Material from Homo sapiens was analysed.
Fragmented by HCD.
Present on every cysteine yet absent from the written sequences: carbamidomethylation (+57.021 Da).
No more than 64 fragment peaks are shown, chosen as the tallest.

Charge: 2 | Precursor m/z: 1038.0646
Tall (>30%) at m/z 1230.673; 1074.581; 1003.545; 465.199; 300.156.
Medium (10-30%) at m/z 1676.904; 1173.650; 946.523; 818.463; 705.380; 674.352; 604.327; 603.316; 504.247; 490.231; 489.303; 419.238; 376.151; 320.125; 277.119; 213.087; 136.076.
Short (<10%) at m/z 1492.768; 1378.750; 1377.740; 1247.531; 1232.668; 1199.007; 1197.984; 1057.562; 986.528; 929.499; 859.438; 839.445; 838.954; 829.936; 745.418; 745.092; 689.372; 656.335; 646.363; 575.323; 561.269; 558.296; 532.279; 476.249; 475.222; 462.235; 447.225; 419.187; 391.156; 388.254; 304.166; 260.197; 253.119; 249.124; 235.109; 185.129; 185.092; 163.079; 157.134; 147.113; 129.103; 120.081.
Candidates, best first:
1) [Acetyl]-EVKLADFGVAGQLTDTQIK, probability 85%
Modified residues: acetylation on the N-terminus | Chemical formula: C92H151N23O31 | Calculated monoisotopic mass: 2074.0946 Da | Matched intensity: 58% | Cleavages seen: 15 of 18 | Protein match: Serine/threonine-protein kinase 24 (STK24, Q9Y6E0) | Taxon: Homo sapiens | Neutral mass: 2074.115 Da | Stretches of unproven order: E1-K3, L4-A5
What each peak is:
120.081,imm(F)
129.103,y_1-18
147.113,y_1
157.134,internal LA-28
185.129,internal LA
253.119,b_2-18
260.197,y_2
300.156,internal LAD
304.166,internal FGV
320.125,internal DFG
388.254,y_3
447.225,internal LADF
489.303,y_4
604.327,y_5
689.372,y_13^2
705.380,y_6
818.463,y_7
829.936,y_16-18^2
838.954,y_16^2
929.499,y_8-17
946.523,y_8
1003.545,y_9
1057.562,y_10-17
1074.581,y_10
1173.650,y_11
1230.673,y_12
1377.740,y_13
1378.750,y_13 isotope
1492.768,y_14